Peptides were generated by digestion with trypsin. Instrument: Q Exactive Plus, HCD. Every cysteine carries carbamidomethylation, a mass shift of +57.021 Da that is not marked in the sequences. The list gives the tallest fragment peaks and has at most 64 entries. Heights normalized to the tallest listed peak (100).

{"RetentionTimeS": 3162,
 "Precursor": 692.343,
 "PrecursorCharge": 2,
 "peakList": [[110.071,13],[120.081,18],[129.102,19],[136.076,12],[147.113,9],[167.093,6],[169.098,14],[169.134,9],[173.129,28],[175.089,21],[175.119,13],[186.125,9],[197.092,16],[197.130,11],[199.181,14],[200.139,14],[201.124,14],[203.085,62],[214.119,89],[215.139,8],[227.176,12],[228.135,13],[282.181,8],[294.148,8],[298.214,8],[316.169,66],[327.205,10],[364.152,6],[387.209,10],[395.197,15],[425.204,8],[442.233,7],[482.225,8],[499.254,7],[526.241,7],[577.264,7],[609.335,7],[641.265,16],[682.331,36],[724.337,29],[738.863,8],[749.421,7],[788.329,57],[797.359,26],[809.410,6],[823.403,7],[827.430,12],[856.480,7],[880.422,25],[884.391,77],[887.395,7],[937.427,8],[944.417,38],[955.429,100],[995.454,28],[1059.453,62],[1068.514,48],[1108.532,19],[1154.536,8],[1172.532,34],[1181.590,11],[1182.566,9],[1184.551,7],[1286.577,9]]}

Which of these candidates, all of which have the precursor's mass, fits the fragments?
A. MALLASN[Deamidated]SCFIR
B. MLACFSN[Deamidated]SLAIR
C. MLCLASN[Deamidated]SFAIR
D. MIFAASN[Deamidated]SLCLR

Selected: A, MALLASN[Deamidated]SCFIR. In terms of matched b and y ions, the counts are 9 for A, 3 for B, 1 for C and 1 for D.

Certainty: very high
Interpreted peaks: 955.429 [y8] | 884.391 [y7] | 316.169 [b3] | 203.085 [b2] | 1068.514 [y9] | 682.331 [y5] | 797.359 [y6] | 175.089 [a2] | 120.081 [immonium F] | 175.119 [y1] | 1181.590 [y10] | 937.427 [y8-H2O] | 298.214 [internal ALL] | 526.241 [y9-NH3 2+]